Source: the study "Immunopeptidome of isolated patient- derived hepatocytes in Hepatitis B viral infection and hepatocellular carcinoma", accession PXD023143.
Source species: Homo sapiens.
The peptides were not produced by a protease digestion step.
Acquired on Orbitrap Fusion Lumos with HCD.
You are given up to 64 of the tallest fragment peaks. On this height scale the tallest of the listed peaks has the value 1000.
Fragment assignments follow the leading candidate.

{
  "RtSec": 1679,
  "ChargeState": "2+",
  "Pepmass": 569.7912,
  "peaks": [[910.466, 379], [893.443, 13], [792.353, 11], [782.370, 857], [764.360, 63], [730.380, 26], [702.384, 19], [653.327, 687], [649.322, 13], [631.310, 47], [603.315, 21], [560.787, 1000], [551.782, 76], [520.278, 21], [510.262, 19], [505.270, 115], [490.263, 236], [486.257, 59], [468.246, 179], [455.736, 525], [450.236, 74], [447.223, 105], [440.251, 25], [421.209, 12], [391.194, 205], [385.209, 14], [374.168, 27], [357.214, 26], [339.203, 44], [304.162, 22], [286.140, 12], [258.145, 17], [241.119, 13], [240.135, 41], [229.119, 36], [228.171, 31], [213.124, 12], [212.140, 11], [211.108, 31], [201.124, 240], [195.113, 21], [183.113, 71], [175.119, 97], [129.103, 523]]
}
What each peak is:
175.119  y1 +R
304.162  y2 +E
391.194  y3 +S
490.263  y4 +V
653.327  y5 +Y
782.370  y6 +E
910.466  y7 +K
455.736  y7 2+
505.270  y8 2+ +V
229.119  b2 +EV
357.214  b3 +K
486.257  b4 +E
649.322  b5 +Y
374.168  y3-NH3
764.360  y6-H2O
893.443  y7-NH3
447.223  y7-NH3 2+
211.108  b2-H2O
339.203  b3-H2O
468.246  b4-H2O
631.310  b5-H2O
730.380  b6-H2O
201.124  a2
560.787  p-H2O 2+
228.171  internal VK
240.135  internal KE-H2O
258.145  internal KE
421.209  internal KEY
520.278  internal VKEY
Leading candidate: EVKEYVSER, probability 99%
PTMs: none | Formula: C49H79N13O18 | Calculated mass: 1137.5666 Da | Mass error: +1.1 ppm | Matched intensity: 85% | Bond coverage: 8 of 8 | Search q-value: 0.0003 | Protein match: Cytochrome P450 2E1 (CYP2E1, P05181) | Residues: 241-249 | Protein's organism: Homo sapiens | Residues the ladder does not order: none